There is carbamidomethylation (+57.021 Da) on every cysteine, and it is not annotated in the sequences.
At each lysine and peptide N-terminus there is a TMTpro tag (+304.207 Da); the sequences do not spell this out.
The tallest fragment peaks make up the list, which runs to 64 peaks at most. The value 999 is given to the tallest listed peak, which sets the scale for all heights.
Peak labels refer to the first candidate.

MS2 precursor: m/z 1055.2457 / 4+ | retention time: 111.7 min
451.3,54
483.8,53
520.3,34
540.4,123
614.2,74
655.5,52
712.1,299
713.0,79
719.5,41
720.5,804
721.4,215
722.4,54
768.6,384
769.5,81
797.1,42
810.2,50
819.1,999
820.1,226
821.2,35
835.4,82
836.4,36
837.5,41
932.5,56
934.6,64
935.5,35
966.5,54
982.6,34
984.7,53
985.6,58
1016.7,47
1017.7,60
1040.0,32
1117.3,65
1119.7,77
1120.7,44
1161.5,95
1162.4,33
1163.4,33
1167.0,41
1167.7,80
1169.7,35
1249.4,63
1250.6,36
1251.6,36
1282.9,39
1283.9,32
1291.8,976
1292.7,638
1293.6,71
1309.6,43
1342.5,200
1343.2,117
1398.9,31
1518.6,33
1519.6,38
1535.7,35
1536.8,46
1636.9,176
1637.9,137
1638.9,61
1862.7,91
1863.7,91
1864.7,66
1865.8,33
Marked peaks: y1 at 451.3, y4 at 720.5, y6 at 934.6, y8 at 1251.6, y18++ at 1119.7, y21++ at 1291.8, y22++ at 1342.5, y23++ at 1398.9, b2 at 520.3, b5 at 835.4, b6 at 966.5, b7++ at 540.4, b9 at 1309.6, b10++ at 712.1, b11 at 1535.7, b11++ at 768.6, b12 at 1636.9, b12++ or y5 at 819.1, y4 M+1 at 721.4, b5 M+1 at 836.4, y6 M+1 at 935.5, b12 M+1 at 1637.9
Rank 1: TNPSMMIDDLLTPCSPGDPGAMEMTWMDVPGDK
Chance of being right: 90%
Calculated mass: 4216.9455 Da
Matched intensity: 62%
Bond coverage: 13 of 32
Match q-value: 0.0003
Measured neutral mass: 4216.954 Da
Residues the ladder does not order: T1-N2, P3-M5, P13-S15, P16-T25, W26-M27, D28-V29, P30-D32

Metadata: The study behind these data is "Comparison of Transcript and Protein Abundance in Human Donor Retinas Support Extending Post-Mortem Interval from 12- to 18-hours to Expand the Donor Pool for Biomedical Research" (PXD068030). Species: Homo sapiens. Digestion of the proteins employed trypsin. Run on Orbitrap Eclipse, fragmented with CID. Fragment m/z values are accurate only to about 0.5.